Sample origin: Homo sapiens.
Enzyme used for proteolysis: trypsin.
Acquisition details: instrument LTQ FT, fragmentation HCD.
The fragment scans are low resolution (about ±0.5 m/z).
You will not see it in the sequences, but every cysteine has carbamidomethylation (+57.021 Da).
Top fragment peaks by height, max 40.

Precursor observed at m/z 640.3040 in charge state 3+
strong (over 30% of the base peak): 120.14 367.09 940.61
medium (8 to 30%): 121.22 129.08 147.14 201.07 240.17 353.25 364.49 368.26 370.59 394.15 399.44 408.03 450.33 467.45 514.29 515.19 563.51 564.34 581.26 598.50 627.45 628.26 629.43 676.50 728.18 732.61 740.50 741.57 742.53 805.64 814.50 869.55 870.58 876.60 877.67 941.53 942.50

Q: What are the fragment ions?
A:
  147.14 y1 +K
  367.09 y3 +GY
  514.29 y4 +M[Oxidation]
  627.45 y5 +I
  740.50 y6 +I
  869.55 y7 +E
  940.61 y8 +A
  598.50 b5
  805.64 b14++
  240.17 b2-NH3
  353.25 b3-NH3
  814.50 b7-H2O
  581.26 b5-NH3 or b10-H2O++
  120.14 immonium F
  628.26 y5 isotope
  870.58 y7 isotope
  941.53 y8 isotope

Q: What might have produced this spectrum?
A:
  QQLNNM[Oxidation]SFAEIIM[Oxidation]GYK (0.99)

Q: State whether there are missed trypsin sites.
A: Missed sites: 0.

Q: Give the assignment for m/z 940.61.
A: m/z 940.61, ion y8, the last 8 residues (AEIIMGYK), charge 1+.